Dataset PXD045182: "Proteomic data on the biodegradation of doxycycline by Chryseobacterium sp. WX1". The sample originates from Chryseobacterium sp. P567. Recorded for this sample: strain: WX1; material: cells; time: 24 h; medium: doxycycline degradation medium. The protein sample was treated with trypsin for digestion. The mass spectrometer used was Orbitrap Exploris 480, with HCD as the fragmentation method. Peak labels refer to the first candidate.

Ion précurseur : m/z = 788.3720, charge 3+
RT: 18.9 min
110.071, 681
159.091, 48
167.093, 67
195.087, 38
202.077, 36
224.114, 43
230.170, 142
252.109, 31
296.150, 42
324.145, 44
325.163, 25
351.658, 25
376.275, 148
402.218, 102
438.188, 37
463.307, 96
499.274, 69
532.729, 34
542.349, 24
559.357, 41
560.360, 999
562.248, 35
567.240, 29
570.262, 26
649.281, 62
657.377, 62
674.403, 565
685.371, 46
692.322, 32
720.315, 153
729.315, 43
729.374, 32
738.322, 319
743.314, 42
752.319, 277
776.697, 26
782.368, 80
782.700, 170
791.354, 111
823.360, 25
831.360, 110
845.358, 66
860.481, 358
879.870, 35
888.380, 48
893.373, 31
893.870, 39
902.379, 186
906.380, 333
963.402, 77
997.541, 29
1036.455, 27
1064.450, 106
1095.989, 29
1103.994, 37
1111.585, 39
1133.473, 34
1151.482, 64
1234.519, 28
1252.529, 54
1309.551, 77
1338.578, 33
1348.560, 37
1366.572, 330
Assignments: 560.360 [y3]; 110.071 [imm(H)]; 674.403 [y4]; 860.481 [y5]; 906.380 [b7]; 1366.572 [b13]; 752.319 [b14(2+)]; 902.379 [b16(2+)]; 782.700 [prec-NH3(3+)]; 720.315 [b5]; 376.275 [y1]; 230.170 [intact tag]; 791.354 [b6]; 1064.450 [b9]; 402.218 [b2]; 463.307 [y2]; 782.368 [prec-H2O(3+)]; 1309.551 [b12]; 963.402 [b8]; 499.274 [y6(2+)]; 167.093 [int(GH-CO)]; 845.358 [b15(2+)]; 1151.482 [b10]; 657.377 [y4-NH3]; 649.281 [b4]; 1252.529 [b11]; 159.091 [imm(W)]; 324.145 [int(HW)]; 296.150 [int(HW-CO)]; 743.314 [b14-H2O(2+)]; 1111.585 [y8]; 893.870 [b16-NH3(2+)]; 195.087 [int(GH)]; 438.188 [int(HWN)]; 1348.560 [b13-H2O]; 562.248 [b3]; 1133.473 [b10-H2O]; 1338.578 [a13]; 692.322 [a5]; 729.374 [y12(2+)]; 893.373 [b16-H2O(2+)]; 252.109 [int(GGH)]; 997.541 [y6]; 1234.519 [b11-H2O]; 1036.455 [a9]; 542.349 [y3-H2O]
Top hit: [TMT6plex]-GDC[Carbamidomethyl]SAADGTSTGGHWNPSK[TMT6plex]
Assignment confidence: 99%
Other candidates: none
Modified residues: a TMT 6/10/11-plex tag on the N-terminus, carbamidomethylation on C3 and a TMT 6/10/11-plex tag on K19
Precursor error: -3.0 ppm
Bonds covered: 17 of 18